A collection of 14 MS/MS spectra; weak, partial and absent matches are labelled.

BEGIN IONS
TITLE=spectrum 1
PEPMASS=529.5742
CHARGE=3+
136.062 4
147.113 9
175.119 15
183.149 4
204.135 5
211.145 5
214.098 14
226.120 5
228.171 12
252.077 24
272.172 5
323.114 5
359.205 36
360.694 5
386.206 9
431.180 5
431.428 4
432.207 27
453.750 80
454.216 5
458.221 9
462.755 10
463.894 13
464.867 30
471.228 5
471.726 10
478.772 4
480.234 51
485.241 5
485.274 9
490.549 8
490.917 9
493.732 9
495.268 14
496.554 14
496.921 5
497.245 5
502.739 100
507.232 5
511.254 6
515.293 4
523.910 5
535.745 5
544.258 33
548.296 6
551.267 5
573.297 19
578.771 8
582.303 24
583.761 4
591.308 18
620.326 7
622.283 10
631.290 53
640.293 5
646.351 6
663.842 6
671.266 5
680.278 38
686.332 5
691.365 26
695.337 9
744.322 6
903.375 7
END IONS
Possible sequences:
1) VKSST[+79.9663]PPRQS[+79.9663]PSR - very likely
Chemical formula: C59H105N21O26P2
Calculated mass: 1585.7015 Da
Error: -0.5 ppm
Order taken from the database: S3-T5, P7-S10, P11-S12
Labelled peaks: 502.74 y8^2+; 453.75 y8-H3PO4^2+; 631.29 y11-H3PO4^2+; 359.21 y3; 544.26 y9-H3PO4^2+; 175.12 y1; 496.55 y12^3+; 228.17 b2; 493.73 y8-H2O^2+; 695.34 y12-H3PO4^2+; 485.27 b5-H3PO4; 744.32 y12^2+; 454.22 y7^2+; 496.92 p-H3PO4^3+; 211.15 b2-NH3

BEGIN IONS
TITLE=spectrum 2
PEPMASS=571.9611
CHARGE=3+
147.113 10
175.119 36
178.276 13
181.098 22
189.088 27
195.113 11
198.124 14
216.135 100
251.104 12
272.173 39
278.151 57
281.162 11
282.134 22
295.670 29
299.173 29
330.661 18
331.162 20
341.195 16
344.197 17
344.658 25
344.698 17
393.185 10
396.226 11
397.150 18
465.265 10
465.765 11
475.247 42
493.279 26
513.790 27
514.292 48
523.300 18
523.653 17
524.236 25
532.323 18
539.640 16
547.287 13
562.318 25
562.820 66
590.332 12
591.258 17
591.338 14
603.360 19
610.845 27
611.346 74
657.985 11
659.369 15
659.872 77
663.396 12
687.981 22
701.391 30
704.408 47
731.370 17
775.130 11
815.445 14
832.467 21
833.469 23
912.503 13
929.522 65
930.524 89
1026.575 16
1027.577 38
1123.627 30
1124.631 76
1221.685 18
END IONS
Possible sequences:
1) S[+79.9663]KTPPPPPQTAQTKR - toss-up
2) SKT[+79.9663]PPPPPQTAQTKR - toss-up
The doubt is over which residue is modified.
Labelled peaks for the leading candidate: 929.52 y8; 704.41 y6; 175.12 y1; 1123.63 y10; 295.67 b6-H3PO4^2+; 299.17 b3-H3PO4; 513.79 y9^2+; 610.85 y11^2+; 493.28 b5-H3PO4; 562.32 y10^2+; 344.66 b6^2+; 832.47 y7; 603.36 y5; 532.32 y4; 397.15 b3; 344.20 b7-H3PO4^2+; 591.26 b5; 1026.58 y9; 659.37 y12^2+; 198.12 b2-H3PO4; 815.45 y7-NH3; 912.50 b9-H3PO4; 590.33 b6-H3PO4; 396.23 b4-H3PO4; 465.77 y8^2+ isotope; 393.19 b7^2+; 465.27 y8^2+

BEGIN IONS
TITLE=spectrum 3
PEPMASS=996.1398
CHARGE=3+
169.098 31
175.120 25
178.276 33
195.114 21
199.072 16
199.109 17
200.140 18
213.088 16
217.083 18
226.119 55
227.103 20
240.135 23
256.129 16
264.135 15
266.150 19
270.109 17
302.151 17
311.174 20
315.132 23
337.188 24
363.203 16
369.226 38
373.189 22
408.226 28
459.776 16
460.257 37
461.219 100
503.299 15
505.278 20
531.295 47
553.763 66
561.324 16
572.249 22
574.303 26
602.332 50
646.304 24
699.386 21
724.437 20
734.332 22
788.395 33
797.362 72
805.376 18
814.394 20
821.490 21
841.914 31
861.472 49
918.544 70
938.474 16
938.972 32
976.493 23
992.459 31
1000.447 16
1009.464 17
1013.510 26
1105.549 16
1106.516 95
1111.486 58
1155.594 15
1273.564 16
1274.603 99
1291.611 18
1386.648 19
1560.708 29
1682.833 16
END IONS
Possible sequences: unidentified

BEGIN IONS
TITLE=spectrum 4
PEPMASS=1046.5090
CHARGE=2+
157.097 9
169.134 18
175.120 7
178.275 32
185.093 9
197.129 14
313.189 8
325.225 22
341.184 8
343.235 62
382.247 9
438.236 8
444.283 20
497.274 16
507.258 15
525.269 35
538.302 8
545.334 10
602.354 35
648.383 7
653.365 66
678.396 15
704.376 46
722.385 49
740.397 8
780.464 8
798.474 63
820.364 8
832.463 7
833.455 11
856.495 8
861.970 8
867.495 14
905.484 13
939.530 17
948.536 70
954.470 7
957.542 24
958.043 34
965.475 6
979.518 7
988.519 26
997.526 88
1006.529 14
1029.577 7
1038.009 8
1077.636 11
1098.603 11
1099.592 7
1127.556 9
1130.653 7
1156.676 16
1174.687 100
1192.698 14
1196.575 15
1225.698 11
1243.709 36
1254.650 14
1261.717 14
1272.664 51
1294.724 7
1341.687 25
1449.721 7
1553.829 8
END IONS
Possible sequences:
1) SPSGPVKS[+79.9663]PPLS[+79.9663]PVGTTPVK - near certain
Chemical formula: C87H148N22O33P2
Calculated mass: 2091.0054 Da
Error: -1.0 ppm
Order taken from the database: S1-P2, S3-V6, P9-L11, P13-V14, P18-K20
Labelled peaks: 1174.69 y12-H3PO4; 997.53 p-H3PO4^2+; 653.37 b7; 798.47 y8; 343.24 y3; 1272.66 y12; 722.39 b8-H3PO4; 602.35 y6; 525.27 b6; 1341.69 y13-H3PO4; 325.23 y3-H2O; 444.28 y4; 169.13 int PV-CO; 497.27 a6; 1196.58 b12-H3PO4; 507.26 b6-H2O; 867.50 y9-H3PO4; 197.13 int PV; 1254.65 y12-H2O; 905.48 y18-H3PO4^2+; 833.46 y16-H3PO4^2+; 1077.64 y11-H3PO4; 545.33 y5; 157.10 a2; 185.09 b2; 1127.56 b11; 382.25 int GPVK; 861.97 y17-H3PO4^2+; 341.18 int SGPV; 820.36 b8; 1038.01 p-NH3^2+; 438.24 int PSGPV; 780.46 y8-H2O; 1449.72 b15-H3PO4; 954.47 y18^2+; 1029.58 b11-H3PO4; 965.48 y9

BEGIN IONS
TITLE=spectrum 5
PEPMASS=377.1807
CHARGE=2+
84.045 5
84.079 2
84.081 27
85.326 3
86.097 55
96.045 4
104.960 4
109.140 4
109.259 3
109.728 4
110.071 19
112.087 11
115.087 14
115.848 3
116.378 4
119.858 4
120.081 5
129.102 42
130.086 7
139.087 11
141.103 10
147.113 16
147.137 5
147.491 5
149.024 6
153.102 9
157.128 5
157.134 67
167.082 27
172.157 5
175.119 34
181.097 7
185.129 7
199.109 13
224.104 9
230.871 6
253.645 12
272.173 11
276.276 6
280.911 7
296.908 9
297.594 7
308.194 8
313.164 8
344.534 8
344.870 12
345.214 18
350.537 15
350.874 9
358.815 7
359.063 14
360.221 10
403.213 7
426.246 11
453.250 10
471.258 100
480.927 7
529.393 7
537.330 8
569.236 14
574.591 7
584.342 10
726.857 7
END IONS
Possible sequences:
1) ALGS[+79.9663]PTK - near certain
Chemical formula: C29H53N8O13P
Calculated mass: 752.3470 Da
Error: -0.2 ppm
Order taken from the database: A1-L2, G3-S4, P5-T6
Labelled peaks: 471.26 y5-H3PO4; 157.13 a2; 86.10 Imm-L/I; 129.10 y1-H2O; 84.08 Imm-K-NH3; 345.21 y3; 147.11 y1; 569.24 y5; 584.34 y6-H3PO4; 185.13 b2; 130.09 y1-NH3

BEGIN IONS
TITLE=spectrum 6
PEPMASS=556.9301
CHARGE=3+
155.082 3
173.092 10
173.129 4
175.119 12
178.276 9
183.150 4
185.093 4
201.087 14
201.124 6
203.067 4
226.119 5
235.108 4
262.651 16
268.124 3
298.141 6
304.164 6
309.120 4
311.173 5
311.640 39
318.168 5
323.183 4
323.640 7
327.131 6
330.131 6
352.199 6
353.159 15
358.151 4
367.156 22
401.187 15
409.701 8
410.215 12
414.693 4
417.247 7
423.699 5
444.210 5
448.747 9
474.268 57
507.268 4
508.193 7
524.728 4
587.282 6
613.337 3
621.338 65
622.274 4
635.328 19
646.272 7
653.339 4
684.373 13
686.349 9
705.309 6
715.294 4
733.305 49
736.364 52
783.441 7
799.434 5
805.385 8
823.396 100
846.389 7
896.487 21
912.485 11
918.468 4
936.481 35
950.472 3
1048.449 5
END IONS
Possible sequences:
1) SPRS[+79.9663]PQLSDFGLER - likely
2) S[+79.9663]PRSPQLSDFGLER - long shot
The doubt is over which residue is modified.
Labelled peaks for the leading candidate: 823.40 y7; 621.34 y5; 474.27 y4; 736.36 y6; 733.31 b6; 936.48 y8; 367.16 b6^2+; 635.33 b6-H3PO4; 175.12 y1; 410.22 b4-H3PO4; 805.39 y7-H2O; 846.39 b7; 508.19 b4; 646.27 int PRS[+79.9663]PQ; 417.25 y3; 201.12 int LS; 304.16 y2; 705.31 a6; 423.70 b7^2+; 318.17 b6-H3PO4^2+; 1048.45 b9; 226.12 int PQ; 444.21 int QLSD; 311.17 y5^2+; 358.15 b6-H2O^2+; 414.69 b7-H2O^2+; 715.29 b6-H2O; 524.73 b9^2+; 185.09 b2; 203.07 int SD; 918.47 y8-H2O; 173.13 int LS-CO; 323.18 b3-H2O; 507.27 b5-H3PO4; 950.47 b9-H3PO4

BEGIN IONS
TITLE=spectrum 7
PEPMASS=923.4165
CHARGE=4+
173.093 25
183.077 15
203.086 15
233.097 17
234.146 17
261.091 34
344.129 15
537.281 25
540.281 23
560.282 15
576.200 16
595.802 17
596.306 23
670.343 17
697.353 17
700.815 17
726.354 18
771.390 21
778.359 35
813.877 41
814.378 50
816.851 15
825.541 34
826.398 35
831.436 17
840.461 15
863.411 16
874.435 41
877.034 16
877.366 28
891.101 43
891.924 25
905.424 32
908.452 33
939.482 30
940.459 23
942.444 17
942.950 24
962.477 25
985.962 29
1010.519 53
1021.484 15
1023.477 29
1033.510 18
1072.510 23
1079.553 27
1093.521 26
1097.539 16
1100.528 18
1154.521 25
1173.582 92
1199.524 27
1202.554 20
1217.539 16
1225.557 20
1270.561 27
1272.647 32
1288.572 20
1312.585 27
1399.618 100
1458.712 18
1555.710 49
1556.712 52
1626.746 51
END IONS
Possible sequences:
1) EAGSGPARQS[+79.9663]PVAMETASTGVAGVSSAMDHTFSTTSK - very likely
Chemical formula: C148H241N44O60PS2
Calculated mass: 3689.6339 Da
Error: +0.8 ppm
Order taken from the database: E1-R8, Q9-V12, M14-T16, G23-V24, F32-T35, S36-K37
Labelled peaks: 1399.62 y13; 1556.71 y15 isotope; 1626.75 y16; 814.38 y16^2+ isotope; 1555.71 y15; 813.88 y16^2+; 778.36 y15^2+; 261.09 int ME; 908.45 y8; 1023.48 y9; 985.96 y20^2+; 1312.59 y12; 1199.52 b12-H2O; 1270.56 b13-H2O; 173.09 a2; 891.92 y18^2+; 1154.52 y10; 942.95 y19^2+ isotope; 596.31 b13-H3PO4^2+ isotope; 771.39 y7; 1225.56 y11; 1288.57 b13; 726.35 b8; 233.10 int ME-CO; 670.34 y6; 234.15 y2; 595.80 b13-H3PO4^2+; 942.44 y19^2+; 1217.54 b12; 1097.54 b24-H3PO4^2+; 863.41 y17^2+; 183.08 b2-H2O; 203.09 int AM; 1021.48 y21^2+; 560.28 b12-H3PO4^2+

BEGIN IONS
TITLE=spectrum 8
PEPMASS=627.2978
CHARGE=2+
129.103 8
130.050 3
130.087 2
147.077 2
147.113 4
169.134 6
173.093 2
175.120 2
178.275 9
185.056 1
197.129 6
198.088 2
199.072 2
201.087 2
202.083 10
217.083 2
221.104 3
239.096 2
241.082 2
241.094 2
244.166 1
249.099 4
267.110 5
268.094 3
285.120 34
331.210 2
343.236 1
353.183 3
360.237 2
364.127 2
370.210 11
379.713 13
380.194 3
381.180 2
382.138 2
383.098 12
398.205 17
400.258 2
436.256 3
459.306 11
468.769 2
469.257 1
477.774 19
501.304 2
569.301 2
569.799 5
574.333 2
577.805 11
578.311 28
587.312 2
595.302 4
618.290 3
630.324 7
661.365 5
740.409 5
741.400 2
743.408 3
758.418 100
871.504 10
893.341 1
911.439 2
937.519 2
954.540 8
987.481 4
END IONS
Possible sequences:
1) SNT[+79.9663]LPSDVGRK - near certain
Chemical formula: C48H85N16O21P
Calculated mass: 1252.5813 Da
Error: -0.2 ppm
Order taken from the database: S1-N2, G9-R10
Labelled peaks: 758.42 y7; 285.12 b3-H3PO4; 578.31 p-H3PO4^2+; 477.77 y9-H3PO4^2+; 398.21 b4-H3PO4; 379.71 y7^2+; 383.10 b3; 459.31 y4; 202.08 b2; 871.50 y8; 954.54 y9-H3PO4; 129.10 y1-H2O; 661.37 y6; 740.41 y7-H2O; 147.11 y1; 436.26 y8^2+; 618.29 p-H2O^2+; 741.40 y7-H2O isotope; 130.09 y1-NH3; 360.24 y3; 574.33 y5; 185.06 b2-NH3

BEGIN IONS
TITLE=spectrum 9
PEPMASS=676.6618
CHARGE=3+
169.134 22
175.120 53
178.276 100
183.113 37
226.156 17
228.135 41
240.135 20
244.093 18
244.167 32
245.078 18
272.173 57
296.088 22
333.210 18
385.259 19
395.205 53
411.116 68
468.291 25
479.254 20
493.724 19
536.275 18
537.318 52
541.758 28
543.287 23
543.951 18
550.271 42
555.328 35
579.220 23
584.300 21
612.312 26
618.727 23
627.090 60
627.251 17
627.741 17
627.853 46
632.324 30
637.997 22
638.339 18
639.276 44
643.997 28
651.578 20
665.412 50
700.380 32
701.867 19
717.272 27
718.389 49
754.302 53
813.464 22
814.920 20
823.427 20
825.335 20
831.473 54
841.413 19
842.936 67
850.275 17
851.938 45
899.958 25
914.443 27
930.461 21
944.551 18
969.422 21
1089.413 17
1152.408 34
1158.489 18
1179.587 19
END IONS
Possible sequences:
1) LNGPQDHSHLLYST[+79.9663]IPR - likely
2) LNGPQDHSHLLYS[+79.9663]TIPR - long shot
The doubt is over which residue is modified.
Labelled peaks for the leading candidate: 272.17 y2; 831.47 y7-H3PO4; 175.12 y1; 718.39 y6-H3PO4; 851.94 y15-H3PO4^2+; 550.27 b10^2+; 228.14 b2; 555.33 y5-H3PO4; 541.76 b10-NH3^2+; 644.00 p-H3PO4^3+; 468.29 y4-H3PO4; 969.42 b9-NH3; 823.43 y14-H3PO4^2+; 385.26 y3; 1179.59 y9; 493.72 b9^2+; 944.55 y8-H3PO4

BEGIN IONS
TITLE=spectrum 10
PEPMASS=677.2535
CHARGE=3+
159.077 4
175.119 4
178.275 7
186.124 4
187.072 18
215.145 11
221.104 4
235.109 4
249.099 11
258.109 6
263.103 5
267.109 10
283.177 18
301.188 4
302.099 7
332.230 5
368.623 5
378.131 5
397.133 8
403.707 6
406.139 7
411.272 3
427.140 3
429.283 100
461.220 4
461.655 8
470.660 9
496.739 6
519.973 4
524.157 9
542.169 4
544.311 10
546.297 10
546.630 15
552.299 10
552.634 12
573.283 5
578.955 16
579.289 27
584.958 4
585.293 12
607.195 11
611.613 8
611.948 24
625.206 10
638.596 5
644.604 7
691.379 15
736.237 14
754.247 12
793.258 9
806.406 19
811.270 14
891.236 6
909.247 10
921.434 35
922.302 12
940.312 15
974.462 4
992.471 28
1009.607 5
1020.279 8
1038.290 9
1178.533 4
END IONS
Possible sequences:
1) EHC[+57.0215]DT[+79.9663]EGEADDFDPGKK - near certain
Chemical formula: C79H117N22O37PS
Calculated mass: 2028.7408 Da
Error: -1.1 ppm
Order taken from the database: E1-H2, T5-E6, G15-K17
Labelled peaks: 429.28 y4; 921.43 y8; 992.47 y9; 806.41 y7; 187.07 int EG; 283.18 int PGK; 691.38 y6; 940.31 b8-H3PO4; 811.27 b7-H3PO4; 754.25 b6-H3PO4; 215.15 y4^2+; 249.10 b2-H2O; 267.11 b2; 625.21 b5-H3PO4; 909.25 b7; 544.31 y5; 524.16 b4-H2O; 470.66 b8-H3PO4^2+; 1038.29 b8; 1020.28 b8-H2O; 406.14 b7-H3PO4^2+; 302.10 int ADD; 496.74 y9^2+; 403.71 y7^2+; 891.24 b7-H2O; 258.11 int GEA; 263.10 int DF; 378.13 int DDF; 332.23 y3; 461.22 y8^2+; 974.46 y9-H2O; 186.12 int GK; 159.08 int EG-CO; 1178.53 y11; 235.11 int DF-CO; 542.17 b4; 427.14 b3; 411.27 y4-H2O

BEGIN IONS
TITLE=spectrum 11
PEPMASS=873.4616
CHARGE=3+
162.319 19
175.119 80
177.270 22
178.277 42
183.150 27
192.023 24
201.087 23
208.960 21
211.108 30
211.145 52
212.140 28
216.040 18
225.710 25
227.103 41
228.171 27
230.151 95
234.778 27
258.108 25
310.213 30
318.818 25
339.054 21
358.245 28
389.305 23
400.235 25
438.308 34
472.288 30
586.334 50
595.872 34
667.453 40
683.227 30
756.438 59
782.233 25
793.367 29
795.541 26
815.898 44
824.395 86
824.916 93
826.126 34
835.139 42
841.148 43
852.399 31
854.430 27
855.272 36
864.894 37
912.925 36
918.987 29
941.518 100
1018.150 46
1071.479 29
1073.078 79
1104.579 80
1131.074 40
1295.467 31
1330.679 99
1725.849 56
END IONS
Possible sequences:
1) KTKPIVKPQTS[+79.9663]PEYGQGINPISR - very likely
Chemical formula: C113H189N32O37P
Calculated mass: 2617.3629 Da
Error: +0.0 ppm
Order taken from the database: K1-T2, P4-V6, P8-S11, P12-E13, G15-Q16, G17-I18, P20-S22
Labelled peaks: 941.52 y9; 1330.68 y12; 230.15 b2; 175.12 y1; 1104.58 y10; 756.44 y7; 1725.85 y16-H3PO4; 586.33 y5; 1131.07 y20^2+; 667.45 b6; 438.31 int KPIV; 595.87 b11-H3PO4^2+; 310.21 int PIV; 472.29 y4; 212.14 b2-H2O; 358.25 b3; 795.54 b7

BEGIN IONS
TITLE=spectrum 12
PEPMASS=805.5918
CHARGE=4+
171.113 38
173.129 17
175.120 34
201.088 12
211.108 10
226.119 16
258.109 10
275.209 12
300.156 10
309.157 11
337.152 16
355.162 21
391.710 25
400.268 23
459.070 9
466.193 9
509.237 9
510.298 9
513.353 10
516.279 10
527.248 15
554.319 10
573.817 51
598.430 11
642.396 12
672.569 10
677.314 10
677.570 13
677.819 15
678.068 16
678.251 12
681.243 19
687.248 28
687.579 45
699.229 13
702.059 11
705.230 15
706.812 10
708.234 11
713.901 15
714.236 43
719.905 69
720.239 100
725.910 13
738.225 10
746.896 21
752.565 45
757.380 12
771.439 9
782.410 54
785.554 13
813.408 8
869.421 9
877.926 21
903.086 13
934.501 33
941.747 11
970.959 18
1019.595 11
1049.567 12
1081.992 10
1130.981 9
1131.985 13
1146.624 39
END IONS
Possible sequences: none found

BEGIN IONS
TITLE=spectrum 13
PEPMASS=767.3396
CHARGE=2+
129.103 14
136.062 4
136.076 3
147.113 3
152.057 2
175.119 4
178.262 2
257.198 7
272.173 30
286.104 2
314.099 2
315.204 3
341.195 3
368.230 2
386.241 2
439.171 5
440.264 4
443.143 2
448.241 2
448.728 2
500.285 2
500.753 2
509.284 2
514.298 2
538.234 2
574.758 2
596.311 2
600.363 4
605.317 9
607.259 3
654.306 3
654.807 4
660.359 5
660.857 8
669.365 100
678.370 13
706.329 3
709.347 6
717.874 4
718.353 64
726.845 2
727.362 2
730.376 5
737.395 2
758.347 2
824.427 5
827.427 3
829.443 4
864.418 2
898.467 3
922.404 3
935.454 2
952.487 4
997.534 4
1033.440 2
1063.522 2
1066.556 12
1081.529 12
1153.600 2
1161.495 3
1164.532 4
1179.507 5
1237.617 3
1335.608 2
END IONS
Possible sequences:
1) KKEQSEVS[+79.9663]VS[+79.9663]PR - near certain
Chemical formula: C57H102N18O27P2
Calculated mass: 1532.6637 Da
Error: +0.6 ppm
Order taken from the database: S5-E6, S8-V9
Labelled peaks: 718.35 p-H3PO4^2+; 272.17 y2; 257.20 b2; 1179.51 y10-H3PO4; 439.17 y3; 730.38 b6; 440.26 y4-H3PO4; 175.12 y1; 1164.53 b10-H3PO4; 829.44 b7; 997.53 b9-H3PO4; 654.81 y11-H3PO4^2+ isotope; 654.31 y11-H3PO4^2+; 341.20 y3-H3PO4; 922.40 y8-H3PO4; 607.26 y5-H3PO4; 706.33 y6-H3PO4; 898.47 b8-H3PO4; 514.30 b4; 386.24 b3; 368.23 b3-H2O

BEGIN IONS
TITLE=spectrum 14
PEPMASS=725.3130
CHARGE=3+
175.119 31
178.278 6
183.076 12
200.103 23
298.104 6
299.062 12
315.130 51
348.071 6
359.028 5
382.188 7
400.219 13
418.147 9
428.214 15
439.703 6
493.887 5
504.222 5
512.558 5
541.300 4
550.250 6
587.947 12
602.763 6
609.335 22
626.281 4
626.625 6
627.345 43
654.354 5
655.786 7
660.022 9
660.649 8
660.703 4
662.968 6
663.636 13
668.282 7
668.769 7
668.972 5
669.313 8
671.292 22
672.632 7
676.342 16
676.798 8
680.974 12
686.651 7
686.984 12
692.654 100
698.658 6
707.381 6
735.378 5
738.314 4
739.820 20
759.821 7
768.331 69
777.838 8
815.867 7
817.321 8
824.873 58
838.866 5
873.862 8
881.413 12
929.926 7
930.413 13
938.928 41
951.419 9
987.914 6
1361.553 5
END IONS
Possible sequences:
1) AQDIIGHHQS[+79.9663]EDRETSDR - near certain
Chemical formula: C83H133N30O37P
Calculated mass: 2172.9186 Da
Error: -0.6 ppm
Order taken from the database: A1-Q2, G6-H7, H8-S10, R13-D17
Labelled peaks: 692.65 p-H3PO4^3+; 768.33 y13-H3PO4^2+; 824.87 y14-H3PO4^2+; 315.13 b3; 938.93 y16-H3PO4^2+; 175.12 y1; 200.10 b2; 671.29 y11-H3PO4^2+; 739.82 y12-H3PO4^2+; 428.21 b4; 930.41 y15^2+; 400.22 a4; 183.08 b2-NH3; 881.41 y15-H3PO4^2+; 951.42 b17-H3PO4^2+; 817.32 y13^2+; 873.86 y14^2+; 382.19 y6^2+; 987.91 y16^2+; 602.76 y10-H3PO4^2+; 707.38 a7; 298.10 b3-NH3; 439.70 y7^2+; 735.38 b7; 504.22 y8^2+; 541.30 b5

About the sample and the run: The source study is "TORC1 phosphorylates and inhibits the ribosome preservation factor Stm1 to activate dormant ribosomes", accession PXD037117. The study's record names Saccharomyces cerevisiae and Homo sapiens. The instrument was Orbitrap Fusion Lumos.